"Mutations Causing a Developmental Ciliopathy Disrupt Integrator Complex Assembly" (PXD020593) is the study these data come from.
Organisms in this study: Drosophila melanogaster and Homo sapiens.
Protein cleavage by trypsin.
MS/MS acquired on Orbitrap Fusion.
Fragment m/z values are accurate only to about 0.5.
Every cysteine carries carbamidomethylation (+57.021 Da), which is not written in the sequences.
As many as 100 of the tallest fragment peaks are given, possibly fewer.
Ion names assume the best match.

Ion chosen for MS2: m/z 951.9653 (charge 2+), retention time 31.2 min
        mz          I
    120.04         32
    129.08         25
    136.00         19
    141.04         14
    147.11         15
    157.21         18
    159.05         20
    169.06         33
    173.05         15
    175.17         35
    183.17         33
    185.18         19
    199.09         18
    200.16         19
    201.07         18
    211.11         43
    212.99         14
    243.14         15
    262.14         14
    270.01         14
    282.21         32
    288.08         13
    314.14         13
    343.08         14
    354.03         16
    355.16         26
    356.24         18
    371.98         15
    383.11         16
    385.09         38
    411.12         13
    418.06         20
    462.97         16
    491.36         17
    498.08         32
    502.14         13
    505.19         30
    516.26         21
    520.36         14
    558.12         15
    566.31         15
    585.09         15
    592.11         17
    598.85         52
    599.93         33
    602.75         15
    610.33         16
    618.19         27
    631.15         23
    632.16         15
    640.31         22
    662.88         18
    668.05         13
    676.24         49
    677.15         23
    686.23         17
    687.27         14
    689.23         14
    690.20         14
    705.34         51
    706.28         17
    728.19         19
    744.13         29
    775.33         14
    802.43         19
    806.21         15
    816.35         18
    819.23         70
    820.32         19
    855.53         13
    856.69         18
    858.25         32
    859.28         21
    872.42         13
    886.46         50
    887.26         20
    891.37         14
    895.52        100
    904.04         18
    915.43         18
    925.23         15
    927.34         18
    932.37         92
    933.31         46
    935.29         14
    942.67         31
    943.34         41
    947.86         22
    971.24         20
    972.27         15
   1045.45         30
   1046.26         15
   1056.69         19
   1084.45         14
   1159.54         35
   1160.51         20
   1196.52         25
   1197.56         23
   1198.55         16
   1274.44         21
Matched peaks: y1+ at 175.17, a2+ at 183.17, b2+ at 211.11, b3+ at 282.21, a4+ at 355.16, b4+ at 383.11, y3+ at 418.06, b5+ at 498.08, y4+ at 505.19, y5+ at 618.19, y6+ at 705.34, y6+ 13C at 706.28, b7+ at 744.13, y7+ at 819.23, y7+ 13C at 820.32, b8+ at 858.25, b8+ 13C at 859.28, y16++ at 895.52, y8+ at 932.37, y8+ 13C at 933.31, prec-H2O++ at 942.67, b9+ at 971.24, b9+ 13C at 972.27, y9+ at 1045.45, y9+ 13C at 1046.26, b10+ at 1084.45, y10+ at 1159.54, y10+ 13C at 1160.51, y11+ at 1274.44
First choice: LPATDMDNILNSLSNER
Probability: 99%
Calculated mass: 1901.9153 Da | Explained intensity: 41%